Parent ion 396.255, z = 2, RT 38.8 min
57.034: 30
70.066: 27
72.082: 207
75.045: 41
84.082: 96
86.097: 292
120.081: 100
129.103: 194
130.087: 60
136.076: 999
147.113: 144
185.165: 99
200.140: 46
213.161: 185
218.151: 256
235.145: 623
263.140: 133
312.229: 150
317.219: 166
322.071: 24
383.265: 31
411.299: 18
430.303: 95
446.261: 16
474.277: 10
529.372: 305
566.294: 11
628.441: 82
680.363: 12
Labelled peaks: 147.113 is y1 +K, 218.151 is y2 +A, 317.219 is y3 +V, 430.303 is y4 +L, 529.372 is y5 +V, 628.441 is y6 +V, 263.140 is b2 +YV, 129.103 is y1-H2O, 130.087 is y1-NH3, 200.140 is y2-H2O, 235.145 is a2, 185.165 is int(VL-CO), 213.161 is int(VL), 312.229 is int(VVL), 383.265 is int(VLVA), 411.299 is int(VVLV), 72.082 is imm V, 84.082 is imm K-NH3, 86.097 is imm L/I, 136.076 is imm Y
Best hit: YVVLVAK
Posterior probability: 99%
PTMs: none | Theoretical neutral mass: 790.4953 Da | Intensity explained: 94% | Cleavages seen: 6 of 6 | Protein's organism: Plasmodium falciparum

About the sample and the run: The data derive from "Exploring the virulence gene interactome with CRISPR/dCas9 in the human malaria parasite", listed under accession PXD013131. Material from Plasmodium falciparum 3D7 was analysed. Experimental condition: strain: 3D7. Enzymatic digestion was performed using trypsin. These are HCD spectra acquired on Q Exactive HF-X.